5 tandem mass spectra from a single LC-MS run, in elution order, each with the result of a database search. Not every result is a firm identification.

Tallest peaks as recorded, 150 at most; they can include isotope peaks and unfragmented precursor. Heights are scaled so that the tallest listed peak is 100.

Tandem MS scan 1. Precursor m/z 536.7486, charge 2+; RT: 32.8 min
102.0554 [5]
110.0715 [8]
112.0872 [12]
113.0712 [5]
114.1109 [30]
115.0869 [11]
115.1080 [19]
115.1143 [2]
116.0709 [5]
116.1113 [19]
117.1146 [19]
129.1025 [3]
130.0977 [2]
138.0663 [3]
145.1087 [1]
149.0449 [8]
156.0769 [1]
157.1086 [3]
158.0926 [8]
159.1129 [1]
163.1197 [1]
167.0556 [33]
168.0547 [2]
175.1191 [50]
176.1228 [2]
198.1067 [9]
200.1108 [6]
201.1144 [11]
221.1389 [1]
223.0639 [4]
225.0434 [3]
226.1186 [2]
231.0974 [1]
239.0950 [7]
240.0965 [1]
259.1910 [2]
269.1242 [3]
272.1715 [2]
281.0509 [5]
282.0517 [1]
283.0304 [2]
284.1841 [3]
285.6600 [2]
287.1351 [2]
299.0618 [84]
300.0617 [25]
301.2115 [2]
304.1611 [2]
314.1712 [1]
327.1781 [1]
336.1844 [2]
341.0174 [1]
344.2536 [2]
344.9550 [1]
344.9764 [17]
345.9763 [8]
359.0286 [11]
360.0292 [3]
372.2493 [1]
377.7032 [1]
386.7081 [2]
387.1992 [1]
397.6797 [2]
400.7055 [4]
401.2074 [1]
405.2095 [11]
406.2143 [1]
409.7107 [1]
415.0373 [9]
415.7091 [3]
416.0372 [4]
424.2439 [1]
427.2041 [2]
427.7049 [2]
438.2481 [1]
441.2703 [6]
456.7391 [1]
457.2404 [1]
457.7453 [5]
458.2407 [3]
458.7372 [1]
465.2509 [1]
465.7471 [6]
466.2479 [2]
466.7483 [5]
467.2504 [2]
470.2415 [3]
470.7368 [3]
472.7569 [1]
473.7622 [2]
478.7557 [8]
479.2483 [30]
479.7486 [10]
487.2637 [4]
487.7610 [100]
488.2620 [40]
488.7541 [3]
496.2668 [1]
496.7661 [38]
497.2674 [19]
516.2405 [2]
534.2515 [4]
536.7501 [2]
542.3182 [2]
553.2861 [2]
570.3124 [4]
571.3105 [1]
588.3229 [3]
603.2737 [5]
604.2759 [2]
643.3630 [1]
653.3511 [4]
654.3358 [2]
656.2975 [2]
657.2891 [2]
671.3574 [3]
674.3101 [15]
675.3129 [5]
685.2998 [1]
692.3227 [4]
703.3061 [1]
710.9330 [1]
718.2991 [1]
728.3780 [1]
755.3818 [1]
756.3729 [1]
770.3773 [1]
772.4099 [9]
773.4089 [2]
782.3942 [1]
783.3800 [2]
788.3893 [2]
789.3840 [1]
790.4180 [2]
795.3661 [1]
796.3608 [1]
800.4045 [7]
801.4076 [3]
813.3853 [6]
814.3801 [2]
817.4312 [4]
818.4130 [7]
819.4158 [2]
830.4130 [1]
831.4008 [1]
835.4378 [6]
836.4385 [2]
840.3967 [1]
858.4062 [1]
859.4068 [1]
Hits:
* (+144.10)-RAS(+79.97)ETER: 0.99
Modifications: an iTRAQ 4-plex tag on the N-terminus and phosphorylation on S3
Formula: C36[13C]3H70N14[15N]O18P
Precursor neutral mass: 1071.483 Da
Peaks accounted for:
m/z 102.0554: imm E
m/z 112.0872: imm R-NH3
m/z 114.1109: reporter ion
m/z 115.1080: reporter ion
m/z 115.1143: reporter ion
m/z 116.1113: reporter ion
m/z 117.1146: reporter ion
m/z 145.1087: whole tag
m/z 157.1086: y(1)-H2O
m/z 158.0926: y(1)-NH3
m/z 175.1191: y(1)
m/z 176.1228: y(1) M+1
m/z 285.6600: b(4)-H3PO4(2+)
m/z 287.1351: y(2)-NH3
m/z 301.2115: b(1)
m/z 304.1611: y(2)
m/z 336.1844: b(5)-H3PO4(2+)
m/z 344.2536: a(2)
m/z 372.2493: b(2)
m/z 387.1992: y(3)-H2O
m/z 400.7055: b(6)-H3PO4(2+)
m/z 401.2074: b(6)-H3PO4(2+) M+1
m/z 405.2095: y(3)
m/z 406.2143: y(3) M+1
m/z 441.2703: b(3)-H3PO4
m/z 487.7610: p-H3PO4(2+)
m/z 488.2620: p-H3PO4(2+) M+1
m/z 516.2405: y(4)-H2O
m/z 534.2515: y(4)
m/z 536.7501: p(2+)
m/z 570.3124: b(4)-H3PO4
m/z 571.3105: b(4)-H3PO4 M+1
m/z 603.2737: y(5)-H3PO4
m/z 604.2759: y(5)-H3PO4 M+1
m/z 671.3574: b(5)-H3PO4
m/z 674.3101: y(6)-H3PO4
m/z 675.3129: y(6)-H3PO4 M+1
m/z 800.4045: b(6)-H3PO4
m/z 801.4076: b(6)-H3PO4 M+1

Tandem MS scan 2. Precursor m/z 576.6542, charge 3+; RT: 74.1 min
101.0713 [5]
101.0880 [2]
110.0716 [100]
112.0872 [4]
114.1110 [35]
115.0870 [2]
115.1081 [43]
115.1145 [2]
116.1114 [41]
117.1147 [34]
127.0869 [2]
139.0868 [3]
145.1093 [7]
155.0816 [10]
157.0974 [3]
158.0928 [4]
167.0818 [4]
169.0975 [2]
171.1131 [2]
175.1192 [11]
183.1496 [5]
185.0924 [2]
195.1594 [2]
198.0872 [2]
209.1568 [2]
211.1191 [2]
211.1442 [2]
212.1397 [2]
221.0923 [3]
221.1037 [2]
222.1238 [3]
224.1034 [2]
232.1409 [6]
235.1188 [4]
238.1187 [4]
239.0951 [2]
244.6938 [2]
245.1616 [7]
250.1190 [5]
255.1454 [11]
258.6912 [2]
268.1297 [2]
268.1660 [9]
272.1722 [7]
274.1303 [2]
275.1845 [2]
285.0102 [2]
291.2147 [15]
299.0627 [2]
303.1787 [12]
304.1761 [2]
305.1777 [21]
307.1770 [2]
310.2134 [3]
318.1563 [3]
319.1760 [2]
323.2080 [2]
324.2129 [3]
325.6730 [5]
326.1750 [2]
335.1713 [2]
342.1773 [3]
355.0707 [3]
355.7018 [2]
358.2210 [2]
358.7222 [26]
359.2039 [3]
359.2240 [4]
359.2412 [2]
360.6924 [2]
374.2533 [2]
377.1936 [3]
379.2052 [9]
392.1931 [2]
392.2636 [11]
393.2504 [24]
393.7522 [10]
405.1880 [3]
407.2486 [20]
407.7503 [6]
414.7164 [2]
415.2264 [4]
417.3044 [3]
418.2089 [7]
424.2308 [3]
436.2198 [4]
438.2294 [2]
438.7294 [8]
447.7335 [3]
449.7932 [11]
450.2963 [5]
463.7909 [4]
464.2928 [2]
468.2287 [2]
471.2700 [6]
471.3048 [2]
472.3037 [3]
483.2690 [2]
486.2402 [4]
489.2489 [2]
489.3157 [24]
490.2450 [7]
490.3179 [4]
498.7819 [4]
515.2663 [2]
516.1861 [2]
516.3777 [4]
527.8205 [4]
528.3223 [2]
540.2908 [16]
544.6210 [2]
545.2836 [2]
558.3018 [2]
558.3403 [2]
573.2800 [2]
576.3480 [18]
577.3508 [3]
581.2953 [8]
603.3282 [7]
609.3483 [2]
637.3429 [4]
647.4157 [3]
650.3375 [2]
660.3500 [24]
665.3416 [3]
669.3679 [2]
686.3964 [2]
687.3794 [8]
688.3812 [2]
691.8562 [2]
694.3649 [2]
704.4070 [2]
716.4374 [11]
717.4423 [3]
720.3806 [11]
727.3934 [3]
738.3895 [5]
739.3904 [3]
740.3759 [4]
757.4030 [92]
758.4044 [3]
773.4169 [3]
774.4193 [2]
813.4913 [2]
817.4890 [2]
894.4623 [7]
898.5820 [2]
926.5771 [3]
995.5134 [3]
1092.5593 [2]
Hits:
* (+144.10)-K(+144.10)VMS(+79.97)PLQSPTK(+144.10): 0.99
Modifications: an iTRAQ 4-plex tag on the N-terminus, an iTRAQ 4-plex tag on K1, phosphorylation on S4 and an iTRAQ 4-plex tag on K11
Formula: C65[13C]9H131N17[15N]3O22PS
Precursor neutral mass: 1726.941 Da
Peaks accounted for:
m/z 101.0713: imm Q
m/z 114.1110: reporter ion
m/z 115.1081: reporter ion
m/z 115.1145: reporter ion
m/z 116.1114: reporter ion
m/z 117.1147: reporter ion
m/z 145.1093: whole tag
m/z 209.1568: b(1)(2+)
m/z 245.1616: y(3)(2+)
m/z 258.6912: b(2)(2+)
m/z 291.2147: y(1)
m/z 324.2129: b(3)(2+)
m/z 358.7222: b(4)-H3PO4(2+)
m/z 359.2240: b(4)-H3PO4(2+) M+1
m/z 374.2533: y(2)-H2O
m/z 392.2636: y(2)
m/z 407.2486: b(5)-H3PO4(2+)
m/z 407.7503: b(5)-H3PO4(2+) M+1
m/z 417.3044: b(1)
m/z 463.7909: b(6)-H3PO4(2+)
m/z 464.2928: b(6)-H3PO4(2+) M+1
m/z 471.3048: y(3)-H2O
m/z 489.3157: y(3)
m/z 490.3179: y(3) M+1
m/z 516.3777: b(2)
m/z 527.8205: b(7)-H3PO4(2+)
m/z 528.3223: b(7)-H3PO4(2+) M+1
m/z 558.3403: y(4)-H2O
m/z 647.4157: b(3)
m/z 686.3964: y(5)-H2O
m/z 687.3794: y(5)-NH3
m/z 688.3812: y(5)-NH3 M+1
m/z 704.4070: y(5)
m/z 716.4374: b(4)-H3PO4
m/z 717.4423: b(4)-H3PO4 M+1
m/z 813.4913: b(5)-H3PO4
m/z 817.4890: y(6)
m/z 926.5771: b(6)-H3PO4

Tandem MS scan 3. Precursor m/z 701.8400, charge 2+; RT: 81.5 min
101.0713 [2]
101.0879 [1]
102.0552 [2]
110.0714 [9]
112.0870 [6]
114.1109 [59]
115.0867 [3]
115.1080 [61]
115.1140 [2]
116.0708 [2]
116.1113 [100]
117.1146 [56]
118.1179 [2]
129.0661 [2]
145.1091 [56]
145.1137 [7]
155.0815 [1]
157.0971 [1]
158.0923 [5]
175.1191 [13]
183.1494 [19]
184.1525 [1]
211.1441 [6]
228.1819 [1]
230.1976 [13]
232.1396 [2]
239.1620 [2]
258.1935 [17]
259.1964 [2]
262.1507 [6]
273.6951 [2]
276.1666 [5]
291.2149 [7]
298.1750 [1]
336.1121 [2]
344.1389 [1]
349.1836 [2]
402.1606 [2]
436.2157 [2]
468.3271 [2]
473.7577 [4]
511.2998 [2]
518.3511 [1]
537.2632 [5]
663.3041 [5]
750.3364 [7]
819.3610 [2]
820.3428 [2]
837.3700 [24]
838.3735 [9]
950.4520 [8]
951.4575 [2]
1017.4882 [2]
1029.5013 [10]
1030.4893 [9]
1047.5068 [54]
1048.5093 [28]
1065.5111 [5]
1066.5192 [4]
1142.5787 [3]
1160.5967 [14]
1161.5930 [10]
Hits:
* (+144.10)-LPISSGS(+79.97)TSSSR: 0.80
* (+144.10)-LPISS(+79.97)GSTSSSR: 0.15
The peaks do not settle the modification site.
Precursor neutral mass: 1401.665 Da
Peaks accounted for (first sequence):
m/z 112.0870: imm R-NH3
m/z 114.1109: reporter ion
m/z 115.1080: reporter ion
m/z 115.1140: reporter ion
m/z 116.1113: reporter ion
m/z 117.1146: reporter ion
m/z 118.1179: reporter ion M+1
m/z 145.1091: whole tag
m/z 158.0923: y(1)-NH3
m/z 175.1191: y(1)
m/z 183.1494: internal PI-CO
m/z 184.1525: internal PI-CO M+1
m/z 211.1441: internal PI
m/z 230.1976: a(1)
m/z 258.1935: b(1)
m/z 259.1964: b(1) M+1
m/z 262.1507: y(2)
m/z 298.1750: internal PIS
m/z 349.1836: y(3)
m/z 436.2157: y(4)
m/z 468.3271: b(3)
m/z 537.2632: y(5)
m/z 663.3041: y(7)-H3PO4
m/z 750.3364: y(8)-H3PO4
m/z 837.3700: y(9)-H3PO4
m/z 838.3735: y(9)-H3PO4 M+1
m/z 950.4520: y(10)-H3PO4
m/z 951.4575: y(10)-H3PO4 M+1
m/z 1047.5068: y(11)-H3PO4
m/z 1048.5093: y(11)-H3PO4 M+1

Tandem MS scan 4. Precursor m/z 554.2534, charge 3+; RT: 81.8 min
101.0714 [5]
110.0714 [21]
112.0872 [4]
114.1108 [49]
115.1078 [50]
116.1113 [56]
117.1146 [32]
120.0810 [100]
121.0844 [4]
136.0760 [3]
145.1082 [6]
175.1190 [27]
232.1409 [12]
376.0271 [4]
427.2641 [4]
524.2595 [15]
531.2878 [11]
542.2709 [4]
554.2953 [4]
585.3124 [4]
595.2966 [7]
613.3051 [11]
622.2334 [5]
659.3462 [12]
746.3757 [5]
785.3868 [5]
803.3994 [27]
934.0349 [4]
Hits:
* (+144.10)-SPS(+79.97)GSAFGSQENLR: 0.75
* (+144.10)-SPSGS(+79.97)AFGSQENLR: 0.20
* (+144.10)-S(+79.97)PSGSAFGSQENLR: 0.05
The peaks do not settle the modification site.
Precursor neutral mass: 1659.738 Da
Peaks accounted for (first sequence):
m/z 101.0714: imm Q
m/z 112.0872: imm R-NH3
m/z 114.1108: reporter ion
m/z 115.1078: reporter ion
m/z 116.1113: reporter ion
m/z 117.1146: reporter ion
m/z 120.0810: imm F
m/z 121.0844: imm F M+1
m/z 145.1082: whole tag
m/z 175.1190: y(1)
m/z 232.1409: b(1)
m/z 531.2878: y(4)
m/z 542.2709: b(5)-H3PO4
m/z 613.3051: b(6)-H3PO4
m/z 622.2334: b(5)-H2O
m/z 659.3462: y(5)
m/z 746.3757: y(6)
m/z 785.3868: y(7)-H2O
m/z 803.3994: y(7)

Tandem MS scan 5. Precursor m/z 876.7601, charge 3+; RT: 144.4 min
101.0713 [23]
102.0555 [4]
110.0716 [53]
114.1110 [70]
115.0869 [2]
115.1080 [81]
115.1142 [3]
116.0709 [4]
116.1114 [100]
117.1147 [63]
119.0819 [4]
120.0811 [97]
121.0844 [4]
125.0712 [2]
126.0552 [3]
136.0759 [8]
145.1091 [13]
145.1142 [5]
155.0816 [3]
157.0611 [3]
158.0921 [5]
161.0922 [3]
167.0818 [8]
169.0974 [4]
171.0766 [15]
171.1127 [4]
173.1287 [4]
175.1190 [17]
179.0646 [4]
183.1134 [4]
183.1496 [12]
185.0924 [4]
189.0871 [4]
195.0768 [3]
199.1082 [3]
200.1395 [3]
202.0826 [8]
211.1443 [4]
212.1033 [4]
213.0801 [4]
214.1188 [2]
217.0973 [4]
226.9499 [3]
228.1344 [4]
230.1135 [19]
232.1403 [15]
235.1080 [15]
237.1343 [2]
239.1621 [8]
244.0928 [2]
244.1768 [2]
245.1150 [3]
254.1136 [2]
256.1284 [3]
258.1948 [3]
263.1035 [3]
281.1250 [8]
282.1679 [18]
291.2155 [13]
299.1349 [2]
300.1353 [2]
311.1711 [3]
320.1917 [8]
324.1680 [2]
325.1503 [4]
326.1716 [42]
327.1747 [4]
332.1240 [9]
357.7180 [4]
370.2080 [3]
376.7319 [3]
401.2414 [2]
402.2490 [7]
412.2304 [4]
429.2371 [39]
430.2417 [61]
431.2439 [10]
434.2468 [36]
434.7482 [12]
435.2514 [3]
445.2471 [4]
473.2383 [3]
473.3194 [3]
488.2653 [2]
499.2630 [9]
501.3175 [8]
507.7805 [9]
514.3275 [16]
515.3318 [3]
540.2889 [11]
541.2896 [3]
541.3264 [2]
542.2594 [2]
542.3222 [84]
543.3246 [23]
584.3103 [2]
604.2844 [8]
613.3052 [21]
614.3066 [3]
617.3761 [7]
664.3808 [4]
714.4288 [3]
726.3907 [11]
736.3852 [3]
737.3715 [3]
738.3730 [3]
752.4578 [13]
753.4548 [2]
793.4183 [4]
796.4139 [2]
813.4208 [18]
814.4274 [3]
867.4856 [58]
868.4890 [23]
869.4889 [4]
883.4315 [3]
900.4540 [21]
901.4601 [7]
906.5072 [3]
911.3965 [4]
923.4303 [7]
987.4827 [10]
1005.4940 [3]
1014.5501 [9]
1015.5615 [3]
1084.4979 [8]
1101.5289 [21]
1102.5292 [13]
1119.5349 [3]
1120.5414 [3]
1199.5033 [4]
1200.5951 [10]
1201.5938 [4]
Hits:
* (+144.10)-HFLPLDFSTQVNSSSLNS(+79.97)PTGR: 0.99
Modifications: an iTRAQ 4-plex tag on the N-terminus and phosphorylation on S18
Formula: C109[13C]3H175N31[15N]O39P
Precursor neutral mass: 2627.258 Da
Peaks accounted for:
m/z 101.0713: imm Q
m/z 110.0716: imm H
m/z 114.1110: reporter ion
m/z 115.1080: reporter ion
m/z 115.1142: reporter ion
m/z 116.1114: reporter ion
m/z 117.1147: reporter ion
m/z 120.0811: imm F
m/z 121.0844: imm F M+1
m/z 145.1091: whole tag
m/z 158.0921: y(1)-NH3
m/z 161.0922: internal ST-CO
m/z 171.0766: internal ST-H2O
m/z 171.1127: internal PT-CO
m/z 175.1190: y(1)
m/z 183.1496: internal LP-CO
m/z 189.0871: internal ST
m/z 199.1082: internal PT
m/z 200.1395: internal QV-CO
m/z 202.0826: internal NS
m/z 211.1443: internal LP
m/z 212.1033: internal TQ-H2O
m/z 214.1188: internal VN
m/z 217.0973: internal FS-H2O
m/z 228.1344: internal QV
m/z 230.1135: internal TQ
m/z 232.1403: y(2)
m/z 235.1080: internal FS
m/z 256.1284: internal PTG
m/z 263.1035: internal DF
m/z 282.1679: b(1)
m/z 320.1917: b(4)(2+)
m/z 326.1716: internal PLD
m/z 327.1747: internal PLD M+1
m/z 376.7319: b(5)(2+)
m/z 401.2414: a(2)
m/z 412.2304: y(4)-H2O
m/z 429.2371: b(2)
m/z 430.2417: y(4)
m/z 431.2439: y(4) M+1
m/z 434.2468: b(6)(2+)
m/z 434.7482: b(6)(2+) M+1
m/z 435.2514: b(6)(2+) M+2
m/z 473.2383: internal PLDF
m/z 499.2630: y(5)-H3PO4
m/z 507.7805: b(7)(2+)
m/z 514.3275: a(3)
m/z 515.3318: a(3) M+1
m/z 542.3222: b(3)
m/z 543.3246: b(3) M+1
m/z 613.3052: y(6)-H3PO4
m/z 614.3066: y(6)-H3PO4 M+1
m/z 726.3907: y(7)-H3PO4
m/z 752.4578: b(5)
m/z 753.4548: b(5) M+1
m/z 813.4208: y(8)-H3PO4
m/z 814.4274: y(8)-H3PO4 M+1
m/z 867.4856: b(6)
m/z 868.4890: b(6) M+1
m/z 869.4889: b(6) M+2
m/z 900.4540: y(9)-H3PO4
m/z 901.4601: y(9)-H3PO4 M+1
m/z 911.3965: y(8)
m/z 987.4827: y(10)-H3PO4
m/z 1014.5501: b(7)
m/z 1015.5615: b(7) M+1
m/z 1101.5289: y(11)-H3PO4
m/z 1102.5292: y(11)-H3PO4 M+1
m/z 1199.5033: y(11)
m/z 1200.5951: y(12)-H3PO4
m/z 1201.5938: y(12)-H3PO4 M+1

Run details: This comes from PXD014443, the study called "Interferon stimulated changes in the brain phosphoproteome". Source organism: Mus musculus. The digest was prepared with trypsin. Which instrument? Q Exactive.